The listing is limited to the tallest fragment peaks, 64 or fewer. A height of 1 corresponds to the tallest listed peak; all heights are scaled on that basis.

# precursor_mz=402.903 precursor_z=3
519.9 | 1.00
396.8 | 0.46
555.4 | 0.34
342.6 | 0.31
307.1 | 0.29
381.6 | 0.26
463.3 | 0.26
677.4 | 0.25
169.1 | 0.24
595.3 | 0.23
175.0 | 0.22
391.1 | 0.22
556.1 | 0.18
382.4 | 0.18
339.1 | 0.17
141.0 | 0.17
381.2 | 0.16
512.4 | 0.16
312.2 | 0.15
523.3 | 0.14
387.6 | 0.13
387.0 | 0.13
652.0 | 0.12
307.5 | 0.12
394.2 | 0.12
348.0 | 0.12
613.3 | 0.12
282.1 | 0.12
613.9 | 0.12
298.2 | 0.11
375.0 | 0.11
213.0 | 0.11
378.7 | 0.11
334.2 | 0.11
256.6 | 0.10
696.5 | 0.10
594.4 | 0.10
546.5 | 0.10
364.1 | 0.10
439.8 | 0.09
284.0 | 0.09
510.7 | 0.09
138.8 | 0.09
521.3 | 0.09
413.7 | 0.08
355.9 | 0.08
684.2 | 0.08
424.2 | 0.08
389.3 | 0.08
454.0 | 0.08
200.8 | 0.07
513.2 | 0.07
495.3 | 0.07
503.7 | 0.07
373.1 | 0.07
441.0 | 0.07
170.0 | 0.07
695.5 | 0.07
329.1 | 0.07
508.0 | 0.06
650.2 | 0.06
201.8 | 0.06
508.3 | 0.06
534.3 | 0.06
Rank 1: RLELTGSKFR (high)
PTMs: none
Formula: C53H91N17O15
Calculated monoisotopic mass: 1205.6881 Da
Matched intensity: 17%
Bond coverage: 3 of 9
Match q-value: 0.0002
Stretches of unproven order: R1-L4, G6-F9
Fragment annotation: 396.8 (p-H2O(3+)) | 175.0 (y1) | 381.2 (b3-H2O) | 512.4 (b4) | 613.3 (b5) | 298.2 (y5(2+) or b5-H2O(2+)) | 256.6 (b4(2+)) | 594.4 (y5) | 495.3 (b4-NH3) | 695.5 (y6) | 508.0 (b9-H2O(2+))

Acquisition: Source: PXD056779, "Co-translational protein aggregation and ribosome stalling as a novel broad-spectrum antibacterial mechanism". The analysed material came from Escherichia coli. Experimental condition: material: cells. Digest: trypsin. Mass spectrometer used: LTQ Orbitrap Elite. Expect fragment mass errors of up to 0.5 m/z.